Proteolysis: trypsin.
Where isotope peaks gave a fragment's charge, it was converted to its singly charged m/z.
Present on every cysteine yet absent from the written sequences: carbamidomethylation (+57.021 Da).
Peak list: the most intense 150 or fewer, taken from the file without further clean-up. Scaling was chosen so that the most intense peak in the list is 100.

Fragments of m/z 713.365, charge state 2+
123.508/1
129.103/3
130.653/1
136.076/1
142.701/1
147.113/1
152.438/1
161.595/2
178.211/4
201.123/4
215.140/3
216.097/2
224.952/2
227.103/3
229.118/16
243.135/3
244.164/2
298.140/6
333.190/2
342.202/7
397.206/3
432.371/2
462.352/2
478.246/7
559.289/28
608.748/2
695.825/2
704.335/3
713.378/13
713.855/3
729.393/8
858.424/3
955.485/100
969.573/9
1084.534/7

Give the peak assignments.
ion	m/z
y3 +TGR	333.190
y5 +PE	559.289
y7 +AV	729.393
y8 +E	858.424
y9 +P	955.485
y9^2	478.246
y10 +E	1084.534
b2 +ID	229.118
b3 +L	342.202
a2	201.123
int(LE-CO)	215.140
int(EP)	227.103
int(LE)	243.135
int(PEA)	298.140
int(PEAV)	397.206

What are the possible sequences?
IDLEPEAVPETGR (prob. 99%)

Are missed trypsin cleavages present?
None were missed.

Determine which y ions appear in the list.
y3, y5, y7, y8, y9 and y10.

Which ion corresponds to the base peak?
m/z 955.485, ion y9, the last 9 residues (PEAVPETGR), charge 1+.